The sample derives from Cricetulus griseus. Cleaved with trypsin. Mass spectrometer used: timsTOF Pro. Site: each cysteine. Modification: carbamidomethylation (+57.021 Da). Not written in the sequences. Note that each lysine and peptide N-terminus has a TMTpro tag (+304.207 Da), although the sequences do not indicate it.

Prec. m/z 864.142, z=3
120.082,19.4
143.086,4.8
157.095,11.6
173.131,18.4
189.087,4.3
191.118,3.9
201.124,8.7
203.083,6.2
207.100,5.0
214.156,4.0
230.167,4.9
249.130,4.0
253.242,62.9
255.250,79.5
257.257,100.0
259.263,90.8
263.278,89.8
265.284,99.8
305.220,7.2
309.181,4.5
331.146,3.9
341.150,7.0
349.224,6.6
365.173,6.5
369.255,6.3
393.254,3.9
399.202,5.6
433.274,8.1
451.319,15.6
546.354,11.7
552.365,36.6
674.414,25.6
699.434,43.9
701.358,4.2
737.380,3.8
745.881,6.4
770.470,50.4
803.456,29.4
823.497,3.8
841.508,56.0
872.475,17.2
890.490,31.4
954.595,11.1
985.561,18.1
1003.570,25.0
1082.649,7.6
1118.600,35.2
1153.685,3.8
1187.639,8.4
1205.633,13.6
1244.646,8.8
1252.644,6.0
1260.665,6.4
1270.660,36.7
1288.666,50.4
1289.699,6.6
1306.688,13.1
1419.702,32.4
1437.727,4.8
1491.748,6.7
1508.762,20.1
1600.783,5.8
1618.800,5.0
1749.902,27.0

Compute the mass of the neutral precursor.
By the relation M = (m/z − 1.00728) × 3, M is 2589.404 Da.

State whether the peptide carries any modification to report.
No, nothing to report.

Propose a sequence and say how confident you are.
QLQESLDSTMAQLAAFTK (99%)

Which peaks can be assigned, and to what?
841.508 (y5), 770.470 (y4), 1288.666 (b9-H2O), 699.434 (y3), 552.365 (y2), 1118.600 (b7), 1419.702 (b10-H2O), 890.490 (b5), 803.456 (b4), 1749.902 (b13), 674.414 (b3), 1003.570 (b6), 1508.762 (b11), 120.082 (imm(F)), 985.561 (b6-H2O), 872.475 (b5-H2O), 451.319 (y1), 1205.633 (b8), 1306.688 (b9), 546.354 (b2), 954.595 (y6), 201.124 (int. SL), 433.274 (b1), 1082.649 (y7), 1491.748 (b11-NH3), 203.083 (int. MA), 1618.800 (b12-H2O), 1437.727 (b10), 189.087 (int. ST), 1153.685 (y8), 823.497 (y5-H2O)

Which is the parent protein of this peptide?
Golgin subfamily B member 1-like isoform 2 (H671_4g12846, A0A061I3D6), residues 2916 to 2933 (shared; other genes: 4).